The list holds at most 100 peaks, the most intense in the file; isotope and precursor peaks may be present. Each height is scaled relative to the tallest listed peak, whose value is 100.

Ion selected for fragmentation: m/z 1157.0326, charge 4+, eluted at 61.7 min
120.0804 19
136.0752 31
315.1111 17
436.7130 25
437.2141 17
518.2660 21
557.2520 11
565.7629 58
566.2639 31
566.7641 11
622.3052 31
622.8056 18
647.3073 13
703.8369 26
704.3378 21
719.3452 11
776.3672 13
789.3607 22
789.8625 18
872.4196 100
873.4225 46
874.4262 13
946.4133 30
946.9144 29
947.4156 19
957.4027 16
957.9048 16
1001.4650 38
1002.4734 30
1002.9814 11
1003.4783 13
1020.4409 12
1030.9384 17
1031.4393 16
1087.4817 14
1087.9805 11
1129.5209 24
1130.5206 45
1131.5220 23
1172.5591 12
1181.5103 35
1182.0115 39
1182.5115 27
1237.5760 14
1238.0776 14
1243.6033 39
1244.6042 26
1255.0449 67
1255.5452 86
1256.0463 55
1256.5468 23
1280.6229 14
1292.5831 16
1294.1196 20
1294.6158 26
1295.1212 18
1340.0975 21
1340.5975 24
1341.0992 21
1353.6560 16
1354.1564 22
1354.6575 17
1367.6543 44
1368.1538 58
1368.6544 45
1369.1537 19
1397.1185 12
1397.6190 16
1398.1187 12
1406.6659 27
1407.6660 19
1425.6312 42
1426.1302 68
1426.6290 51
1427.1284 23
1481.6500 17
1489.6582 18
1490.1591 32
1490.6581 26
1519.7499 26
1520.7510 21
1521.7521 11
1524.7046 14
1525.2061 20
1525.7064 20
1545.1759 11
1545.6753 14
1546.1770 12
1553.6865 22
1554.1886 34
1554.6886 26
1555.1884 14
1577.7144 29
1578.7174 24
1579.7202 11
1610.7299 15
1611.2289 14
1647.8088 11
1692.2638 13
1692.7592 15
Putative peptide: unknown
Observed mass: 4624.101 Da

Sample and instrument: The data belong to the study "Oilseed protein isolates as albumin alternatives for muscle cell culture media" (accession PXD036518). Experimental condition: organism: Glycine max; material: soybean protein isolate; extract: alkaline extraction, acid precipitation, soluble at pH 7.2, ultrafiltration 3 kDa. Proteolytic enzyme: trypsin. Note that the data were acquired on Orbitrap Exploris 480 with HCD fragmentation.